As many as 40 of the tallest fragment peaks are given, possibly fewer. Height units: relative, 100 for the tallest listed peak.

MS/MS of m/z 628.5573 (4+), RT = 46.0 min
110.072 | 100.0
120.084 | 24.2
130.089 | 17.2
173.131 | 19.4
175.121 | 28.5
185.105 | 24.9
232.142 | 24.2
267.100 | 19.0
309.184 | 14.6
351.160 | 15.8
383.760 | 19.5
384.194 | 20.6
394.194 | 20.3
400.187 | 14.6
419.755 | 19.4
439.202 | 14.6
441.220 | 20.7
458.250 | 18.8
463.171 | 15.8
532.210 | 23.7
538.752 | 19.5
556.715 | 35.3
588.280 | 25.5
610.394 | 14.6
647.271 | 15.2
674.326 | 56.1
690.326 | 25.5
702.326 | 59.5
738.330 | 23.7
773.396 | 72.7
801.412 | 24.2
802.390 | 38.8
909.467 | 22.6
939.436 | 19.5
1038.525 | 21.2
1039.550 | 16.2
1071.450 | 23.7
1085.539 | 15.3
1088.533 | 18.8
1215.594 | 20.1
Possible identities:
- MERDGLVHVSPDRSLEMTPEGR, about even
Peak assignments: 175.121 -> y1; 232.142 -> y2; 690.326 -> y6; 532.210 -> b4; 702.326 -> b6; 110.072 -> immonium H

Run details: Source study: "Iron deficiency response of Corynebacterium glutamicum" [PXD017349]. Species: Corynebacterium glutamicum ATCC 13032. Recorded for this sample: strain: ATCC 13032; genotype: wild type; material: cells; medium: glucose minimal medium; time: late exponential phase; treatment: regular iron; dose: 36 µM iron. The peptides result from digestion with trypsin. Spectra were acquired on TripleTOF 6600.